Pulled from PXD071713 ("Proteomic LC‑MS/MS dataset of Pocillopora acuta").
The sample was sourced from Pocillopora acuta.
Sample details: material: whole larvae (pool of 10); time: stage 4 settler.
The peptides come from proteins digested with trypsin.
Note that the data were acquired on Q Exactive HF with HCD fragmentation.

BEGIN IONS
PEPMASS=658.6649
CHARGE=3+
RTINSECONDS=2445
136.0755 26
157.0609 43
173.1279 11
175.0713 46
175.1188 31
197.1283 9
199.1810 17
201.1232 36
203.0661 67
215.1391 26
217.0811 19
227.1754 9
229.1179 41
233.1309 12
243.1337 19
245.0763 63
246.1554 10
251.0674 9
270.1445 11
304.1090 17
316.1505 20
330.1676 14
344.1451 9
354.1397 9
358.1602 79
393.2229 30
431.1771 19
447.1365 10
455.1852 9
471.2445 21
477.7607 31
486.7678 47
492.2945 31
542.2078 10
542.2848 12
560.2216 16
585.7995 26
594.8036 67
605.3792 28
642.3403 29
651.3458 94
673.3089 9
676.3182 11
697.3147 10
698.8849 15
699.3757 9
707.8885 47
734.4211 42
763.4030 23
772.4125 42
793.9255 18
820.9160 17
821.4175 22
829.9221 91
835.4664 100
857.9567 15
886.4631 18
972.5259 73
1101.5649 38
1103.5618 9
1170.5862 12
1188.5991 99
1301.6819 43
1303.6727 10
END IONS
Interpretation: SDIDEILSEHTEIVFAR
Confidence: almost certain
Alternative assignments: none close
Modified residues: none
Calculated mass: 1972.9742 Da
Error: -0.7 ppm
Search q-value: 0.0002
Precursor neutral mass: 1972.973 Da
Order not shown by the fragments: S1-D2
Annotation:
int LS-CO	173.13
a2	175.07
y1	175.12
int IL-CO	199.18
int LS	201.12
b2	203.07
int EI-CO	215.14
int SE	217.08
int IL	227.18
int DI	229.12
int EI	243.13
int DE	245.08
y2	246.16
b3	316.15
int LSE	330.17
int DID	344.15
int SEH	354.14
int IDE	358.16
y3	393.22
b4	431.18
int SEHT	455.19
int IDEI	471.24
y8-H2O²⁺	477.76
y8²⁺	486.77
y4	492.29
b5-H2O	542.21
y9-H2O²⁺	542.28
b5	560.22
y10-H2O²⁺	585.80
y10²⁺	594.80
y5	605.38
y11-H2O²⁺	642.34
y11²⁺	651.35
b6	673.31
y12-H2O²⁺	698.88
y12-NH3²⁺	699.38
y12²⁺	707.89
y6	734.42
y13-H2O²⁺	763.40
y13²⁺	772.41
y14-H2O²⁺	820.92
y14-NH3²⁺	821.42
y14²⁺	829.92
y7	835.47
y15²⁺	886.46
y8	972.53
y9	1101.56
y10-H2O	1170.59
y10	1188.60
y11	1301.68